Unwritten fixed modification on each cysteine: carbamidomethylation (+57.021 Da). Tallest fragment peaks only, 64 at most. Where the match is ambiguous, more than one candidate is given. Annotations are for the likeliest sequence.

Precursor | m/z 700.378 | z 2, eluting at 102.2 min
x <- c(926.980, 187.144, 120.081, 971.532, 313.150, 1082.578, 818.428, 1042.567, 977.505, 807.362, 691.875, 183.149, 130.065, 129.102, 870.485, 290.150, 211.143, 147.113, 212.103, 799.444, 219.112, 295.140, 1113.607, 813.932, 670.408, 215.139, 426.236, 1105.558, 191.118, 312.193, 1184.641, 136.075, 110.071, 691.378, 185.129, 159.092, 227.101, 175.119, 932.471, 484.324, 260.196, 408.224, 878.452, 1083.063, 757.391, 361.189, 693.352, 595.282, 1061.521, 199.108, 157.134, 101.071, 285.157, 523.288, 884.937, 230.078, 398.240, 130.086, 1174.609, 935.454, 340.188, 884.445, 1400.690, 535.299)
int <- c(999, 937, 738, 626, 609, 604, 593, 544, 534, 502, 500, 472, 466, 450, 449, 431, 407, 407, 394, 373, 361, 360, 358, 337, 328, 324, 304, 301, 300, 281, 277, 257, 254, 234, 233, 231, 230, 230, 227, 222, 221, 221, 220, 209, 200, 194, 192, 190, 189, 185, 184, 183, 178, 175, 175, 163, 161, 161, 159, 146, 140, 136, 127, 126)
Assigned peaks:
175.12	y1 +R
211.14	b2 +IP
183.15	a2
691.38	parent-H2O²⁺
159.09	immonium W
Hits:
1) IPLWLADTPM(ox)AR	0.45
2) other	0.55

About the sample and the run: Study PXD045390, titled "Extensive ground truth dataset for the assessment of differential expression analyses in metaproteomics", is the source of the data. Enzyme: trypsin. Acquired on Orbitrap Exploris 480 with HCD.